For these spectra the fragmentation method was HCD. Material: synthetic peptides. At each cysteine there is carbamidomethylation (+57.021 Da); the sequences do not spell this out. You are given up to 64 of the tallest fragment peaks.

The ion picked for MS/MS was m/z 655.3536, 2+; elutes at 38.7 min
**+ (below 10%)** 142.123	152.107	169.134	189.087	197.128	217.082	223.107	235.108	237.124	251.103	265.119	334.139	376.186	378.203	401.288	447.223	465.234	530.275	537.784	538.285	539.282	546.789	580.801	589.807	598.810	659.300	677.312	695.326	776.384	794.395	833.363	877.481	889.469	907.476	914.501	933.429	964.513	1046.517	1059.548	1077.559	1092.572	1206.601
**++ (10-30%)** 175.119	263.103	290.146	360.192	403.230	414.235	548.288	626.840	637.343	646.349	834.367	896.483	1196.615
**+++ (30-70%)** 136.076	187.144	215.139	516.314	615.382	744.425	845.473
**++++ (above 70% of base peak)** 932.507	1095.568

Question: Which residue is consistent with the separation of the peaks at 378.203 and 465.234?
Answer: Difference 87.031, in line with serine (S) (residue mass 87.032).

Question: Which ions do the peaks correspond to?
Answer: 136.076 [Y immonium]; 175.119 [y1]; 187.144 [a2]; 189.087 [internal ST]; 197.128 [b2-H2O]; 215.139 [b2]; 223.107 [internal YS-CO]; 237.124 [internal TY-CO]; 251.103 [internal YS]; 265.119 [internal TY]; 290.146 [y2]; 360.192 [b3-H2O]; 378.203 [b3]; 403.230 [y3]; 414.235 [y7-H2O^2+]; 447.223 [b4-H2O]; 465.234 [b4]; 516.314 [y4]; 539.282 [y9-H2O^2+]; 548.288 [y9^2+]; 589.807 [y10-H2O^2+]; 598.810 [y10^2+]; 615.382 [y5]; 646.349 [p-H2O^2+]; 677.312 [b6-H2O]; 695.326 [b6]; 744.425 [y6]; 776.384 [b7-H2O]; 794.395 [b7]; 845.473 [y7]; 889.469 [b8-H2O]; 907.476 [b8]; 914.501 [y8-H2O]; 932.507 [y8]; 1077.559 [y9-H2O]; 1095.568 [y9]; 1196.615 [y10]

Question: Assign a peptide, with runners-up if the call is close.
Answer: LTYSTEVLLDR
Assignment confidence: 99%

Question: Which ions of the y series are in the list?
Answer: y1, y2, y3, y4, y5, y6, y7, y8, y9 and y10.

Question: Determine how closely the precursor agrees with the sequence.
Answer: Error in ppm: +0.1 (calculated m/z 655.3535).